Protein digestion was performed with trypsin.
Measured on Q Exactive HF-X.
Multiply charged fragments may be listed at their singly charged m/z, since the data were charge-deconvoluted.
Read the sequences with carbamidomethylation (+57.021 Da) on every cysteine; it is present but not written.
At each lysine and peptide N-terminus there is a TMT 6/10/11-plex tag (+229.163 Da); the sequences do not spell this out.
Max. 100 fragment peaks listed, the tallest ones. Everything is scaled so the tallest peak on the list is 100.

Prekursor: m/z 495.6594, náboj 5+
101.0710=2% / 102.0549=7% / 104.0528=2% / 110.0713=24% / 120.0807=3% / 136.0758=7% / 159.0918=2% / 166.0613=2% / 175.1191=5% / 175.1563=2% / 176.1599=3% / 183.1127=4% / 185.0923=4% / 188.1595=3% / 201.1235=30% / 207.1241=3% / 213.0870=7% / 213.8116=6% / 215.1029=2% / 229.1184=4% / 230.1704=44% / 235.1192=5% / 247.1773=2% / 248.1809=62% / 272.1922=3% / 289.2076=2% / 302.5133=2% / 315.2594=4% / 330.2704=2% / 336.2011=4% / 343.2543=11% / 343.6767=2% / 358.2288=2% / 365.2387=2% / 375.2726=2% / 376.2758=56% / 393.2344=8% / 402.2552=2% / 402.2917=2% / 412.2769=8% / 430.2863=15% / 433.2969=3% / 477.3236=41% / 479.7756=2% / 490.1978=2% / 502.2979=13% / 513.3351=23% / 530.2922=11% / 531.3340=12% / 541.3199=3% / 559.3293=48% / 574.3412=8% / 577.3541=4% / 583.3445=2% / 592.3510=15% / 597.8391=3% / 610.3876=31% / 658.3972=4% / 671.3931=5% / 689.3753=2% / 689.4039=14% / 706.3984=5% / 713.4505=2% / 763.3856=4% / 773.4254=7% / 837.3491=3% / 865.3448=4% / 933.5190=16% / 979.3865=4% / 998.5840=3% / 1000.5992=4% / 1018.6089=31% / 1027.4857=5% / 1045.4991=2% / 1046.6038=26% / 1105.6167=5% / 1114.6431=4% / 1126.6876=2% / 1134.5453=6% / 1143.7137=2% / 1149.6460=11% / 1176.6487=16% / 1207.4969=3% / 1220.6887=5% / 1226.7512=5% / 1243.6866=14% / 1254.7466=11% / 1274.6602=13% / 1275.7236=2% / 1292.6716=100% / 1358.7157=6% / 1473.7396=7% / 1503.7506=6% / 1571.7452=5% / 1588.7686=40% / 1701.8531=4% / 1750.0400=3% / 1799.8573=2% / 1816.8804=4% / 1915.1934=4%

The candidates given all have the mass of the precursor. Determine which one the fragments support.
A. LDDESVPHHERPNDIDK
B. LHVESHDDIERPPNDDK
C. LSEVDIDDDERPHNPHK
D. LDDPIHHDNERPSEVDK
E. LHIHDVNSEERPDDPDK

Pick C, LSEVDIDDDERPHNPHK.

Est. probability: 99%
Fragment annotation: {"y(1)": 376.2758, "y(2)": 513.3351, "y(3)": 610.3876, "y(6)^2": 479.7756, "y(7)": 1114.6431, "y(8)": 1243.6866, "y(9)": 1358.7157, "y(10)": 1473.7396, "y(11)": 1588.7686, "y(12)": 1701.8531, "y(13)": 1816.8804, "b(1)": 343.2543, "b(2)": 430.2863, "b(3)": 559.3293, "b(4)": 658.3972, "b(5)": 773.4254, "y(11)-NH3": 1571.7452, "y(13)-NH3": 1799.8573, "b(2)-H2O": 412.2769, "b(3)-H2O": 541.3199, "a(1)": 315.2594, "a(2)": 402.2917, "a(3)": 531.3340, "E immonium": 102.0549, "H immonium": 110.0713, "tag ion": 230.1704}